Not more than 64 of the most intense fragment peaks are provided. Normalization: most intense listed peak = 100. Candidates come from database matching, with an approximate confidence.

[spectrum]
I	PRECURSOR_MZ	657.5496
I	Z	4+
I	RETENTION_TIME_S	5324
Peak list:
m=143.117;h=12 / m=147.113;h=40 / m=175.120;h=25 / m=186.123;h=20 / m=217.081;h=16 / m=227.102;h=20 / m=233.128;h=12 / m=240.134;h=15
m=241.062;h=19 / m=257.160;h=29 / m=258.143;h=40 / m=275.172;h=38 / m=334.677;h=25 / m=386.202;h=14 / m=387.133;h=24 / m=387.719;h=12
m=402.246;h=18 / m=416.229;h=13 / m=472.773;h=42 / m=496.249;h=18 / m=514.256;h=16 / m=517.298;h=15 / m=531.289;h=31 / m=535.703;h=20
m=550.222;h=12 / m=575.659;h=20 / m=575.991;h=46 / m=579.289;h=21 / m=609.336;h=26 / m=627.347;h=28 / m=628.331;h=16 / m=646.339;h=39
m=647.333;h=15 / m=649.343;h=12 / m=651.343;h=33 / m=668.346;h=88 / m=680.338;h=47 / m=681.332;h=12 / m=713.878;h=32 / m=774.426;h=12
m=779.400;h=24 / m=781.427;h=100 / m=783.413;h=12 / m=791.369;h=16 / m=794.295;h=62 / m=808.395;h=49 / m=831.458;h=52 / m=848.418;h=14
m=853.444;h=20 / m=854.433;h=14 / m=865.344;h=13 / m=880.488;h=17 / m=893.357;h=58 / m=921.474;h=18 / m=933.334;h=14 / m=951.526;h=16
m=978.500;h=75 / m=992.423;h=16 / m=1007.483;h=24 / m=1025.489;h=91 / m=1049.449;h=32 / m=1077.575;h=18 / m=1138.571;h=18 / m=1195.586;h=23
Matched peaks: 175.120 [y1 +R]; 402.246 [y3 +VQ]; 531.289 [y4 +E]; 668.346 [y5 +H]; 334.677 [y5^2]; 781.427 [y6 +I]; 880.488 [y7 +V]; 951.526 [y8 +A]; 713.878 [y12^2]; 779.400 [y13^2 +M]; 387.133 [b3 +C(cam)PE]; 933.334 [b8]; 535.703 [b9^2 +H]; 514.256 [y4-NH3]; 865.344 [b15-H2O^2]; 386.202 [int TNAV]
Ranked matches:
* C(cam)PEMTDQAHMPYTNAVIHEVQR (prob. 99%)
PTMs: carbamidomethylation on C1 | Monoisotopic mass: 2626.1727 Da | Precursor error: -1.3 ppm | Share of listed intensity explained: 27% | Bond coverage: 11 of 21 | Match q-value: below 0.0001 | Observed mass: 2626.169 Da | Stretches of unproven order: C1-E3, M4-A8, P11-N14, V20-Q21
Further peaks fit a co-eluting peptide: EDLRLPEGDLGKEIEQK, charge 3, m/z 657.01; its peaks: 147.113 [y1]; 275.172 [y2]; 517.298 [y4]; 627.347 [b5]; 646.339 [y5]; 831.458 [y7]; 853.444 [b7]; 1025.489 [b9]; 1138.571 [b10]; 1195.586 [b11]

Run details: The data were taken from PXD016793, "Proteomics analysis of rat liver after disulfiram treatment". The sample was prepared from Rattus norvegicus. The sample: strain: Sprague-Dawley; material: liver; treatment: none (standard diet alone); dose: 0 mg/kg body weight; medium: standard diet; time: 12 weeks. Enzyme used for proteolysis: trypsin. Precursors were fragmented using HCD; instrument: Q Exactive.